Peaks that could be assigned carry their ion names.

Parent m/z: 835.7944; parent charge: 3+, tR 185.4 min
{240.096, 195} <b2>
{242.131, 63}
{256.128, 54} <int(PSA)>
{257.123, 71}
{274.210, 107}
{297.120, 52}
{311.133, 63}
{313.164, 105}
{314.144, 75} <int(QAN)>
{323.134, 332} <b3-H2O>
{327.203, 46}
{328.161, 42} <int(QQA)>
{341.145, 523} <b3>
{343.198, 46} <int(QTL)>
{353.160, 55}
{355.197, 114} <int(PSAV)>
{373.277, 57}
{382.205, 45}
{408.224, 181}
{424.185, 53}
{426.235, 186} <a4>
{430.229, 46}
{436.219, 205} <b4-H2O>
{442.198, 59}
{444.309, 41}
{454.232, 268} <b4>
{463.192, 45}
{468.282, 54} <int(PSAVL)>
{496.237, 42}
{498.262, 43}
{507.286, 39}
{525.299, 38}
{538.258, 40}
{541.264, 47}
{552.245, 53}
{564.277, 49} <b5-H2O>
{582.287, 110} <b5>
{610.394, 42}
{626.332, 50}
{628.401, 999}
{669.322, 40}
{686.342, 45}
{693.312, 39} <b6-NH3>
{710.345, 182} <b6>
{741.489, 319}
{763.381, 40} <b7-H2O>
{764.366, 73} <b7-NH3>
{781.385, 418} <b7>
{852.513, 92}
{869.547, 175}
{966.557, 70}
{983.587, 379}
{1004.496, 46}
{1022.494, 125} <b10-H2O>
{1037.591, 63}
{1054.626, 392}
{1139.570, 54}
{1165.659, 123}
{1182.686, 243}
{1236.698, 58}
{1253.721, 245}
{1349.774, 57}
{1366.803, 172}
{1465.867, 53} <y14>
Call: [Gln->pyro-Glu]-QQTLQQASTAILAQANQLPSAVLK
Estimated confidence: highly likely, 90%
Other possibilities: none close
PTMs: cyclisation to pyroglutamate on the N-terminus | Elemental formula: C109H185N31O36 | Calculated mass: 2504.3599 Da | Backbone bonds with an ion: 7 of 23 | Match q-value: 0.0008

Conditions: Sediment microbial proteins extracted, stacking SDS-PAGE gel, in-gel trypsin digestion, C18 StageTip desalting, nanoLC C18 (75 µm x 15 cm) on TripleTOF 5600, searched against site metagenomes. Experimental condition: organism: marine sediment microbial community; material: marine sediment proteome. The protease here was trypsin. What were the spectra measured on? TripleTOF 5600.